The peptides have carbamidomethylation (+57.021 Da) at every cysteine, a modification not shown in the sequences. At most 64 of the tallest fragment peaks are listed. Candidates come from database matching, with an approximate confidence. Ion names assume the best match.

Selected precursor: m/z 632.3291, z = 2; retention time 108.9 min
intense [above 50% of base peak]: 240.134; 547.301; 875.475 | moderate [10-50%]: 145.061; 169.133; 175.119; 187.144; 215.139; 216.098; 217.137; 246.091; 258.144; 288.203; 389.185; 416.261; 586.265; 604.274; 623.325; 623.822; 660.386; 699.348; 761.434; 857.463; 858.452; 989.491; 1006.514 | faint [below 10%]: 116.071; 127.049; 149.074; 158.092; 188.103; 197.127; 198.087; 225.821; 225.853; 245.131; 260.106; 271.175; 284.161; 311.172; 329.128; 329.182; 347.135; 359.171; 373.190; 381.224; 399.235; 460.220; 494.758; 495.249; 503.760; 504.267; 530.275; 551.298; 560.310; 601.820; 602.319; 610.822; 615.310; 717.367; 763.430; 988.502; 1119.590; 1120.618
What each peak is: 175.12 = y1 +R, 288.20 = y2 +L, 416.26 = y3 +Q, 547.30 = y4 +M, 660.39 = y5 +I, 761.43 = y6 +T, 381.22 = y6²⁺, 875.48 = y7 +N, 1006.51 = y8 +M, 503.76 = y8²⁺, 1119.59 = y9 +L, 145.06 = b1 +[Carbamyl]-T, 258.14 = b2 +L, 389.19 = b3 +M, 604.27 = b5 +NT, 158.09 = y1-NH3, 271.18 = y2-NH3, 399.24 = y3-NH3, 530.28 = y4-NH3, 857.46 = y7-H2O, 858.45 = y7-NH3, 988.50 = y8-H2O, 989.49 = y8-NH3, 494.76 = y8-H2O²⁺, 495.25 = y8-NH3²⁺, 551.30 = y9-H2O²⁺, 240.13 = b2-H2O, 586.27 = b5-H2O, 699.35 = b6-H2O, 623.33 = precursor-H2O²⁺, 623.82 = precursor-NH3²⁺, 187.14 = int(TI-CO), 188.10 = int(NT-CO), 197.13 = int(TI-H2O), 198.09 = int(NT-H2O), 215.14 = int(TI), 216.10 = int(NT), 217.14 = int(LM-CO), 245.13 = int(LM), 246.09 = int(MN), 260.11 = int(MQ), 311.17 = int(NTI-H2O), 329.13 = int(MNT-H2O), 329.18 = int(NTI), 347.14 = int(MNT), 359.17 = int(LMN), 373.19 = int(IMQ), 460.22 = int(LMNT), 504.27 = y8²⁺ M+1
ID: [Carbamyl]-TLMNTIMQLR - 0.90
Mods: carbamylation on the N-terminus; Error: -3.1 ppm; Explained intensity: 91%; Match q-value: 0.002; Observed mass: 1262.644 Da; Order not fixed by the main ion series: none

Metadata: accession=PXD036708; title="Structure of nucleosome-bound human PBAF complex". Biological source: Homo sapiens. The sample: strain: Expi293F; material: purified recombinant PBAF complex bound to acetylated nucleosome; treatment: DSS cross-linking with ADP-BeF3. Cleavage enzyme: trypsin. Fragment spectra were generated by HCD and measured on Q Exactive.